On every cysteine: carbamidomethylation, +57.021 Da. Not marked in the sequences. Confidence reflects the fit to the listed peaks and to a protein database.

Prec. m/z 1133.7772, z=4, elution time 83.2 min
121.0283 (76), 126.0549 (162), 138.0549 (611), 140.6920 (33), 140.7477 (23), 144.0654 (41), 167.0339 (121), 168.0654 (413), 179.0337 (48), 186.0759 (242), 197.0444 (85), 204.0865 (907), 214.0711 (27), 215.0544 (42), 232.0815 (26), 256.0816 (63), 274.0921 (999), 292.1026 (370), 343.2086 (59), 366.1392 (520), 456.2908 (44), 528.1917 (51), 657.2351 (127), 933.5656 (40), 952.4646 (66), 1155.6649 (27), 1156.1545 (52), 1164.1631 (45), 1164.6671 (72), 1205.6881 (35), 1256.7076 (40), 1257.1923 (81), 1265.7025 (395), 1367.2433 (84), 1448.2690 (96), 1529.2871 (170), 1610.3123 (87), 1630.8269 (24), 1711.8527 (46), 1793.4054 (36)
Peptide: unidentified
Precursor neutral mass: 4531.080 Da

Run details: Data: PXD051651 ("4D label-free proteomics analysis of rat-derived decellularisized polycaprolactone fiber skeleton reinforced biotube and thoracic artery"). Species of origin: Rattus norvegicus. Experimental condition: material: decellularized polycaprolactone fiber reinforced biotube. enzyme=trypsin. Instrument = Orbitrap Fusion; fragmentation = HCD.